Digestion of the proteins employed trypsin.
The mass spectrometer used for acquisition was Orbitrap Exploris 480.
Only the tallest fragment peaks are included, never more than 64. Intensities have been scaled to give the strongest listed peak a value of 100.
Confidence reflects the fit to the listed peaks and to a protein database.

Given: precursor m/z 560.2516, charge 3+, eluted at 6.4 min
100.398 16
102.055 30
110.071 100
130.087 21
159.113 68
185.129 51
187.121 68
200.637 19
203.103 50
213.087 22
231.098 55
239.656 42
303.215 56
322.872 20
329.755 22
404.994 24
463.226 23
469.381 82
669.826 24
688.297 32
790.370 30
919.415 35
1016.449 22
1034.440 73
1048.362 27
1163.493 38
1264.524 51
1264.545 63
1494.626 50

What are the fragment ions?
y(2) +KR at 303.215 | y(6) at 790.370 | y(7) +E at 919.415 | y(8) +D at 1034.440 | y(9) +E at 1163.493 | y(10) +T at 1264.524 | y(12) +TE at 1494.626 | b(2) +IA at 185.129 | Imm-E at 102.055

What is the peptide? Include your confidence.
IATETEDENEEDKR [very high]

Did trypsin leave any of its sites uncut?
1 skipped, after K13.

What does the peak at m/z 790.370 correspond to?
The signal at m/z 790.370 is annotated y(6): the last 6 residues (NEEDKR), charge 1+.

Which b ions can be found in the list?
b2.